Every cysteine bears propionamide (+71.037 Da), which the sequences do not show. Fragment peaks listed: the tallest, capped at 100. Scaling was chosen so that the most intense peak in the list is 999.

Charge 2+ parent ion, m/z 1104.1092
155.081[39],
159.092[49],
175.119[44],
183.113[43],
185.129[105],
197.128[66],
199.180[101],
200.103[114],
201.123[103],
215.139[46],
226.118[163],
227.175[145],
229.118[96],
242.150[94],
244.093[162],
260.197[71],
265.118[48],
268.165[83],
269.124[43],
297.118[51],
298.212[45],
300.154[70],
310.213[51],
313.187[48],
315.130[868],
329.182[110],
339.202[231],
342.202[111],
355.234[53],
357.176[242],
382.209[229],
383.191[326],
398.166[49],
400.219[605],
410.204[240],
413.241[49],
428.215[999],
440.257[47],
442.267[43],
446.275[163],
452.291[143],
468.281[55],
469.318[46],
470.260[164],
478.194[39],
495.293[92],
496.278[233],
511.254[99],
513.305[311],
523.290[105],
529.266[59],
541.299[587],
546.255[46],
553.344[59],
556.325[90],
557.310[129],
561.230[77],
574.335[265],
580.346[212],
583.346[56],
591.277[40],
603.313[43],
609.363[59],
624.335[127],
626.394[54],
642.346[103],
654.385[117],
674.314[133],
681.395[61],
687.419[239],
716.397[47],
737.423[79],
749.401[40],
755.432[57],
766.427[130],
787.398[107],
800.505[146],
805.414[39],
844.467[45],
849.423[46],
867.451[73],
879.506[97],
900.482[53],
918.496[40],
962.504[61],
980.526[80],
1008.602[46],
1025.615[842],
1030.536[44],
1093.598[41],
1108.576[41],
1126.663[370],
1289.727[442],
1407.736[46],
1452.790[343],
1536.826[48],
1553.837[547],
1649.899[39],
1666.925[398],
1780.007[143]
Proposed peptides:
1. AGADIIITYYTPQLLQWLK	0.99
Mods: none
Elemental formula: C106H163N23O28
Precursor mass error: +0.0 ppm
Matched intensity: 74%
Backbone bonds with an ion: 14 of 18
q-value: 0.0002
From protein: Delta-aminolevulinic acid dehydratase (ALAD, P13716)
Protein positions: 310-328
Taxon: Homo sapiens
Ion assignments: 260.197: y2, 446.275: y3, 574.335: y4, 687.419: y5, 800.505: y6, 1025.615: y8, 1126.663: y9, 1289.727: y10, 1452.790: y11, 1553.837: y12, 1666.925: y13, 1780.007: y14, 200.103: b3, 315.130: b4, 428.215: b5, 541.299: b6, 654.385: b7, 755.432: b8, 918.496: b9, 556.325: y4-H2O, 557.310: y4-NH3, 1649.899: y13-NH3, 297.118: b4-H2O, 410.204: b5-H2O, 523.290: b6-H2O, 737.423: b8-H2O, 900.482: b9-H2O, 400.219: a5, 513.305: a6, 197.128: internal IT-H2O, 199.180: internal II-CO, 201.123: internal DI-CO, 215.139: internal IT, 226.118: internal PQ, 227.175: internal II, 229.118: internal DI, 242.150: internal QL, 244.093: internal GAD, 265.118: internal TY, 300.154: internal ADI, 339.202: internal PQL, 342.202: internal DII, 355.234: internal QLL, 357.176: internal GADI, 413.241: internal ADII, 452.291: internal PQLL, 580.346: internal PQLLQ, 766.427: internal PQLLQW, 159.092: immonium W

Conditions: The analysed material came from Homo sapiens. Conditions of this sample: material: cerebral thrombus; clinical group: acute ischemic stroke with large vessel occlusion; treatment: mechanical thrombectomy; extract: gel portion 130-40 kDa, in-gel tryptic digest. The proteins were cleaved with trypsin. Note that the data were acquired on Q Exactive with HCD fragmentation.